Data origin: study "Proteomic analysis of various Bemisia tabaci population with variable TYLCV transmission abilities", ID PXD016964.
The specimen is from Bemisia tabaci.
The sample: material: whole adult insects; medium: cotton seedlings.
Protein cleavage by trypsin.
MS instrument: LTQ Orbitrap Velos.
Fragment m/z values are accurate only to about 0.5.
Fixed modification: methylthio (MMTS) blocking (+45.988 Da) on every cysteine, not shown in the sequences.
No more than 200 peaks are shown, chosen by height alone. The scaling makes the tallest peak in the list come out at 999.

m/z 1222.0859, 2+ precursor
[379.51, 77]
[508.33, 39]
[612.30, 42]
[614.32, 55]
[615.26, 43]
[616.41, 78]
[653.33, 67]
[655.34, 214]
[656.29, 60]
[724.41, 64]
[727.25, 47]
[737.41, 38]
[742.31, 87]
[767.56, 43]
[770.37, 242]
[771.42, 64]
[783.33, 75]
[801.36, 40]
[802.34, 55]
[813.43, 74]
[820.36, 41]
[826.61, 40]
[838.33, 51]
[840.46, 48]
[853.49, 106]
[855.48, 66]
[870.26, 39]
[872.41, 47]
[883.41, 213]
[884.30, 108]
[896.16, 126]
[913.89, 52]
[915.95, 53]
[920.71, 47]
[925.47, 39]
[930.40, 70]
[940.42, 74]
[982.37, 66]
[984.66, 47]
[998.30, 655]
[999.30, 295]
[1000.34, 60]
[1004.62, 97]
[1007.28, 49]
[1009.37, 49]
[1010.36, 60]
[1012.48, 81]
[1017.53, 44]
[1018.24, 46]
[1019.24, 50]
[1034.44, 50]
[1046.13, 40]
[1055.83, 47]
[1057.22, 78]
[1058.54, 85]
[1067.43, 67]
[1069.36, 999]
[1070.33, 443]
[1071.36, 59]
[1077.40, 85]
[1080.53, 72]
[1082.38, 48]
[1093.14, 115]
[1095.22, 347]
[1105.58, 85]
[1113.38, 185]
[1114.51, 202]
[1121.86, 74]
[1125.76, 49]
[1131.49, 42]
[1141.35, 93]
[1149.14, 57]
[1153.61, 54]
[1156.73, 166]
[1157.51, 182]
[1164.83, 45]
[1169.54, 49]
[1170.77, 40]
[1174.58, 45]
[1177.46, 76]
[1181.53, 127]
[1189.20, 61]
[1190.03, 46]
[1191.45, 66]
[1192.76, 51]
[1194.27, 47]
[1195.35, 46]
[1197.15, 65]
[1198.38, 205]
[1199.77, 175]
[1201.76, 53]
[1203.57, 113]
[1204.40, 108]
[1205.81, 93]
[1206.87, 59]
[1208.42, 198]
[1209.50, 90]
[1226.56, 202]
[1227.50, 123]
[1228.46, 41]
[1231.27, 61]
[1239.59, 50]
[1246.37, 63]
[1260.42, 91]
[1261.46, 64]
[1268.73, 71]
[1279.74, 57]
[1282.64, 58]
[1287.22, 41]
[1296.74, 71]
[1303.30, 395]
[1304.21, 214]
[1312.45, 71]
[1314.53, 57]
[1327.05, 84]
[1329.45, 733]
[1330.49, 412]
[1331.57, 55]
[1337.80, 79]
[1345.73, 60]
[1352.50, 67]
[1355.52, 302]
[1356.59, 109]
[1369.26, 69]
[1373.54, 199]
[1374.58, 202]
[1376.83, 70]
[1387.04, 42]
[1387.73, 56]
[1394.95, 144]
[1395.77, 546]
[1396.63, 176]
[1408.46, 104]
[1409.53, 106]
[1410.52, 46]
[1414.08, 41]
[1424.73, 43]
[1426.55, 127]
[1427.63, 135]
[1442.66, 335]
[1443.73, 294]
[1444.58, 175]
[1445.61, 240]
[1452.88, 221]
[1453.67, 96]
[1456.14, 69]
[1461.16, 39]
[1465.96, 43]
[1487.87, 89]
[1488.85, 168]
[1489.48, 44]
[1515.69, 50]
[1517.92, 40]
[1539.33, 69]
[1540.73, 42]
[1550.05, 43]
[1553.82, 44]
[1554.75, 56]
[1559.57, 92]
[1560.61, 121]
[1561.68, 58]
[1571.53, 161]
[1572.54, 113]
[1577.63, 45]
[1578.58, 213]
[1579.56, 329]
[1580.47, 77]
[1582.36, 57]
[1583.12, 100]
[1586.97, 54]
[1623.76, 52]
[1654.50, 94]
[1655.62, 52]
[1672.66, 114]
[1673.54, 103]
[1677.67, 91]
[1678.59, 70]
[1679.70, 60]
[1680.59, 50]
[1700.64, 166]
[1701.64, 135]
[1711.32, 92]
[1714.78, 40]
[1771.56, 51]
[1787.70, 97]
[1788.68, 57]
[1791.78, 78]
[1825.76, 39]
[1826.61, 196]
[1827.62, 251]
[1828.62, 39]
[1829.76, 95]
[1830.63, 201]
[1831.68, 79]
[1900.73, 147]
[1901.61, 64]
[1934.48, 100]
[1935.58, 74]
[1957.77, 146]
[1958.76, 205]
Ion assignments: 508.33 -> y4+, 655.34 -> y5+, 656.29 -> y5+ isotope, 724.41 -> b8-H2O+, 742.31 -> b8+, 770.37 -> y6+, 771.42 -> y6+ isotope, 853.49 -> b9-H2O+, 883.41 -> y7+, 884.30 -> y7+ isotope, 982.37 -> b10-H2O+, 998.30 -> y8+, 999.30 -> y8+ isotope, 1069.36 -> y9+, 1070.33 -> y9+ isotope, 1113.38 -> b11+, 1114.51 -> y20++, 1208.42 -> b12-H2O+, 1226.56 -> b12+, 1227.50 -> b12+ isotope, 1329.45 -> y11+, 1330.49 -> y11+ isotope, 1355.52 -> b13-H2O+, 1373.54 -> b13+, 1374.58 -> b13+ isotope, 1424.73 -> y12-H2O+, 1426.55 -> b14-H2O+, 1427.63 -> b14-NH3+, 1442.66 -> y12+, 1443.73 -> y12+ isotope, 1559.57 -> b15+, 1571.53 -> y13+, 1572.54 -> y13+ isotope, 1672.66 -> b16+, 1673.54 -> b16+ isotope, 1700.64 -> y14+, 1701.64 -> y14+ isotope, 1787.70 -> b17+, 1788.68 -> b17+ isotope, 1829.76 -> y15+, 1900.73 -> y16+, 1901.61 -> y16+ isotope, 1957.77 -> y17+, 1958.76 -> y17+ isotope
Assignment: TLAQAGAEEELLFADIDFETMK isolated at M+1 (90%)
Mods: none | Elemental formula: C108H168N24O38S | Calculated mass: 2441.1672 Da | Intensity explained: 41% | Bond coverage: 15 of 21 | Protein: omega-amidase (BEMITA_LOCUS9253, A0A9P0AG89) | Species: Bemisia tabaci | Order not shown by the fragments: T1-L2, A3-A5, E19-K22